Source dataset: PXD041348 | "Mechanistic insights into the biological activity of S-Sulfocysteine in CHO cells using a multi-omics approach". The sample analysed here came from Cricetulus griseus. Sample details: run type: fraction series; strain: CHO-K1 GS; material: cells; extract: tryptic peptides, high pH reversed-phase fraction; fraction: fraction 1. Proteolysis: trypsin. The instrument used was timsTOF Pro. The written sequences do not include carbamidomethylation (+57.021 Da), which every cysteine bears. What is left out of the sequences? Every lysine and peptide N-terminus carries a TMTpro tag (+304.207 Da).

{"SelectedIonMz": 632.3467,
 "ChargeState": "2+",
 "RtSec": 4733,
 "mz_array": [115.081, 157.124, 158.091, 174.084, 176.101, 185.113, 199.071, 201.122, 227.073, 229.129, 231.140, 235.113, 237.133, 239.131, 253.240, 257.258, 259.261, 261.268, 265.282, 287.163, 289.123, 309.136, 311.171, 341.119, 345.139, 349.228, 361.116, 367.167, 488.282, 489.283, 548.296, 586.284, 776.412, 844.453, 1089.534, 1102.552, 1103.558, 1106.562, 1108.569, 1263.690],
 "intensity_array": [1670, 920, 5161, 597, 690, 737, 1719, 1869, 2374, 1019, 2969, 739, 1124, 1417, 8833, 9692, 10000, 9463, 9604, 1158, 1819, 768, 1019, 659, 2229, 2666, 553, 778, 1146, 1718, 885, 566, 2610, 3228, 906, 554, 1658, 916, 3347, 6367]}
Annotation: {"158.09": "y1-17", "229.13": "y2-17", "488.28": "y4", "548.30": "b3", "586.28": "y5-17", "776.41": "b5", "844.45": "y8", "1263.69": "precursor"}
Peptide: DGALDLEAR
Estimated confidence: high
Theoretical neutral mass: 1262.6791 Da
Error: -0.2 ppm
Bonds covered: 3 of 8
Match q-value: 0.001
Neutral mass: 1262.679 Da
Stretches of unproven order: G2-A3, L4-D5, L6-R9